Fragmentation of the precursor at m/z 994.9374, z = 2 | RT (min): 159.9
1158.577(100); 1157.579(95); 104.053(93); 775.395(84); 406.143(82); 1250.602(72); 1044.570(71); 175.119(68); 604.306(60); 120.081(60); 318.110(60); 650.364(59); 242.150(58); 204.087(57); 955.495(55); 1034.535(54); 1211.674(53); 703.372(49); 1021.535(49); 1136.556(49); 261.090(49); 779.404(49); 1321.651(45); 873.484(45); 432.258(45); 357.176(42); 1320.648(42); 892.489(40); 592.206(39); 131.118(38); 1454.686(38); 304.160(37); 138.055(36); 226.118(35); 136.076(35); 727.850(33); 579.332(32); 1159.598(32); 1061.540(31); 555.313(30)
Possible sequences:
- (-17.03)-QYMEGFNDELEAFKER (very high, 99%)
Modifications: cyclisation to pyroglutamate on the N-terminus
Intensity explained: 47%
Cleavages seen: 13 of 15
Protein: Hsp90 co-chaperone Cdc37 (CDC37, Q16543)
Organism: Homo sapiens
Precursor neutral mass: 1987.860 Da
Annotation:
y1	175.119
y2	304.160
y3	432.258
y4	579.332
y5	650.364
y6	779.404
y7	892.489
y8	1021.535
y9	1136.556
y10	1250.602
y12	1454.686
y12 2+	727.850
b3	406.143
b5	592.206
int. ME	261.090
int. MEG	318.110
immonium M	104.053
immonium F	120.081
immonium Y	136.076

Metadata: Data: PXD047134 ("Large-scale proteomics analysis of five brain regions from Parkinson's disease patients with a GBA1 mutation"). organism=Homo sapiens. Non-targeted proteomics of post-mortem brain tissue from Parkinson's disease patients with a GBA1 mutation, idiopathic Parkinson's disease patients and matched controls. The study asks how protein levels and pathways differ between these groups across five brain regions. The protease used was trypsin. MS instrument: Q Exactive HF | fragmentation: HCD.